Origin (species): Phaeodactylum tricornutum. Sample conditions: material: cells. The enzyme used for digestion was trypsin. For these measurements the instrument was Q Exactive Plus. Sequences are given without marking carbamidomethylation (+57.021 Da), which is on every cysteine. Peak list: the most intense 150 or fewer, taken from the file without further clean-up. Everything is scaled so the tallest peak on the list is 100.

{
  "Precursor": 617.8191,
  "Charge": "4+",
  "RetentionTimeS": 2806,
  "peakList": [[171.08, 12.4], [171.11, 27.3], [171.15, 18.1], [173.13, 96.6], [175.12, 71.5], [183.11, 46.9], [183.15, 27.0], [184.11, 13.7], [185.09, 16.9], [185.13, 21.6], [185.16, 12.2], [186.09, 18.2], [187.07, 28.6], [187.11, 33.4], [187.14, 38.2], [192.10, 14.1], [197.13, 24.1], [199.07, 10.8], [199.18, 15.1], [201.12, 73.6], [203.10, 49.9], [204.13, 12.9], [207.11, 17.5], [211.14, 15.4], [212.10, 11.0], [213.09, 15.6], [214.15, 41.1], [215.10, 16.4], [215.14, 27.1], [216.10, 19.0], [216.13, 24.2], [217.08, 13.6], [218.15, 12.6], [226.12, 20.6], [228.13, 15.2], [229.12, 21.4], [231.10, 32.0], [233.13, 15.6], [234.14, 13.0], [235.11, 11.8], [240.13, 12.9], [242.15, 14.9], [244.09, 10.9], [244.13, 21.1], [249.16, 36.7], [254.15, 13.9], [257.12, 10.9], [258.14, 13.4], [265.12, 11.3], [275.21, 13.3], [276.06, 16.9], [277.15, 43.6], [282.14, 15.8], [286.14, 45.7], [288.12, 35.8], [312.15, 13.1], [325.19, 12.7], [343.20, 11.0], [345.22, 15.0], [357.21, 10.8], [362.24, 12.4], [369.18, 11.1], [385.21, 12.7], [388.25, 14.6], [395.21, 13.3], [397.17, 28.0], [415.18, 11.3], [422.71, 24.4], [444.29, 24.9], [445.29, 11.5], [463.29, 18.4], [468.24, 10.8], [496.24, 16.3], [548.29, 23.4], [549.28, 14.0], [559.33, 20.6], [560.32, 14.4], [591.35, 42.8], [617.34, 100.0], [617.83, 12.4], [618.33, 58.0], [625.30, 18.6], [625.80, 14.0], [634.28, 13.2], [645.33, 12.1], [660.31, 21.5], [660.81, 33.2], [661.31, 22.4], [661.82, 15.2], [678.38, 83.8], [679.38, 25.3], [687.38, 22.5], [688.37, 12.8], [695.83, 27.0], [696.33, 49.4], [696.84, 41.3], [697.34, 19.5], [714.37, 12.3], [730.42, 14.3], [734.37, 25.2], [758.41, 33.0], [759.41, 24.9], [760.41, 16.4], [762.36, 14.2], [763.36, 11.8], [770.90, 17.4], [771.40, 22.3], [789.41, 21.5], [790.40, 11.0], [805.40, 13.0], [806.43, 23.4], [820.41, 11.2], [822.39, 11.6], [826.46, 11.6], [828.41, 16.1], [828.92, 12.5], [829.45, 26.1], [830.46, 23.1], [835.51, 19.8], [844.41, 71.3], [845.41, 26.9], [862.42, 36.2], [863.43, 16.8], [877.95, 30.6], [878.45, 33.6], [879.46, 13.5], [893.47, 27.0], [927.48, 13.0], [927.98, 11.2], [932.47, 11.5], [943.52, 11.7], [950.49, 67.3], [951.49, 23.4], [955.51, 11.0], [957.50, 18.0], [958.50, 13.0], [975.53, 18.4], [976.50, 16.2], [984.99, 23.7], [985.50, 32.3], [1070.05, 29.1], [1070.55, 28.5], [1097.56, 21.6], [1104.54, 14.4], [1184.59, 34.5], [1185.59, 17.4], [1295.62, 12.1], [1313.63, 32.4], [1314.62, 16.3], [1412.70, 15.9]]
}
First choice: VTEGLDVVDKVESFGSQSGATSKK, probability 0.99
Modified residues: none; Formula: C105H174N28O40; Theoretical neutral mass: 2467.2442 Da; Error: +1.2 ppm; Intensity explained: 35%; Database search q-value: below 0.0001; Protein: Peptidyl-prolyl cis-trans isomerase (PHATRDRAFT_34933, B7FX39); Residues: 132-155; Neutral mass: 2467.247 Da; Residues the ladder does not order: V1-T2, G4-L5, G19-A20
Marked peaks: 275.21: y2 | 362.24: y3 | 463.29: y4 | 591.35: y6 | 678.38: y7 | 806.43: y8 | 893.47: y9 | 950.49: y10 | 1097.56: y11 | 549.28: y11^2+ | 1184.59: y12 | 1313.63: y13 | 1412.70: y14 | 770.90: y15^2+ | 828.41: y16^2+ | 877.95: y17^2+ | 927.48: y18^2+ | 984.99: y19^2+ | 1070.05: y21^2+ | 201.12: b2 | 714.37: b7 | 789.41: y8-NH3 | 395.21: y8-NH3^2+ | 932.47: y10-H2O | 1295.62: y13-H2O | 183.11: b2-H2O | 312.15: b3-H2O | 369.18: b4-H2O | 173.13: a2 | 216.10: internal SGA | 286.14: internal GLD | 288.12: internal TEG | 343.20: internal VDK | 357.21: internal KVE | 385.21: internal GLDV | 415.18: internal EGLD | 679.38: y7 isotope | 771.40: y15^2+ isotope | 828.92: y16^2+ isotope | 878.45: y17^2+ isotope | 927.98: y18^2+ isotope | 951.49: y10 isotope | 985.50: y19^2+ isotope | 1070.55: y21^2+ isotope | 1185.59: y12 isotope | 1314.62: y13 isotope